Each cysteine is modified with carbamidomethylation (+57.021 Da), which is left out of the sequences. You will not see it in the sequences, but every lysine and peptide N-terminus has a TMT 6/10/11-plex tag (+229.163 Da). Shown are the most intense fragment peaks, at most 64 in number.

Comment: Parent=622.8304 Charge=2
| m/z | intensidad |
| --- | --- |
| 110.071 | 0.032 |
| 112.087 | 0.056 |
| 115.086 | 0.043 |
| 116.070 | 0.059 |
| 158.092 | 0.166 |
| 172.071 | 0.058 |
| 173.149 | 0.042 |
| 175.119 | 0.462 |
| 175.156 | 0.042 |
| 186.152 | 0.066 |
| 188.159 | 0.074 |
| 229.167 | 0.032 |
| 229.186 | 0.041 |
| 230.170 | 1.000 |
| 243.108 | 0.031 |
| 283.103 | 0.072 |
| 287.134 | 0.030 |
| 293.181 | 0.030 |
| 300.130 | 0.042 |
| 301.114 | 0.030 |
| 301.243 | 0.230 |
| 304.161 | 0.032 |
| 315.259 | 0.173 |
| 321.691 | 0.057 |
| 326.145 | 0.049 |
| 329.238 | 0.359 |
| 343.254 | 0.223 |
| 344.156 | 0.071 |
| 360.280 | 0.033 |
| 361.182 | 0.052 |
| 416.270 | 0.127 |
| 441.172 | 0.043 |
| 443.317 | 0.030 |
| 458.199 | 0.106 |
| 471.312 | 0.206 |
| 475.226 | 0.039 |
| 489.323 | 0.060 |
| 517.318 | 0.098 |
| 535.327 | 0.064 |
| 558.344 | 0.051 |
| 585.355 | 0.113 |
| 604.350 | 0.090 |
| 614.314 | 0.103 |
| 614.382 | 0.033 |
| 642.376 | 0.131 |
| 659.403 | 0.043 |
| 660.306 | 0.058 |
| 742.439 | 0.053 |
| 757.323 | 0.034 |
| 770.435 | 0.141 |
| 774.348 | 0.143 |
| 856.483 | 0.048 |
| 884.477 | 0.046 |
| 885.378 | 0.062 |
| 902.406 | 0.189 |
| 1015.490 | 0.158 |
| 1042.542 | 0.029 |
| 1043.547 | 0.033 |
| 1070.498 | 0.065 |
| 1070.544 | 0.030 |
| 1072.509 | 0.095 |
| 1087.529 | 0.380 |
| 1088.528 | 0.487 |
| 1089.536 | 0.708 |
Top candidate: LQNGQNGER [99%]
Mods: only the fixed ones; Elemental formula: C47[13C]4H86N17[15N]O18; Monoisotopic mass: 1243.6472 Da; Precursor error: -0.8 ppm; Intensity explained: 52%; Bond coverage: 8 of 8; Protein match: Secretogranin-2 (SCG2, P13521); Taxon: Homo sapiens
What each peak is: R-NH3 immonium = 112.087, y_1-NH3 = 158.092, y_1 = 175.119, tag ion = 230.170, int(NGE-H2O) = 283.103, y_2-NH3 = 287.134, int(QNG) = 300.130, int(NGE) = 301.114, y_2 = 304.161, a_1 = 315.259, b_1 = 343.254, y_3-NH3 = 344.156, y_3 = 361.182, a_2 = 443.317, y_4-NH3 = 458.199, b_2 = 471.312, y_4 = 475.226, b_3 = 585.355, precursor-NH3++ = 614.314, a_4 = 614.382, b_4 = 642.376, y_6 = 660.306, a_5 = 742.439, y_7-NH3 = 757.323, b_5 = 770.435, y_7 = 774.348, a_6 = 856.483, b_6 = 884.477, y_8-NH3 = 885.378, y_8 = 902.406, a_8 = 1042.542, a_8 isotope = 1043.547, b_8 = 1070.544

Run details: In terms of species, the sample is from Homo sapiens. Conditions of this sample: strain: SK-N-SH; material: cells; extract: streptavidin enrichment of probe-labelled proteins, tryptic peptides; fraction: fraction 2. Enzyme used for proteolysis: trypsin. The instrument in this experiment was Orbitrap Fusion; ions were fragmented by HCD.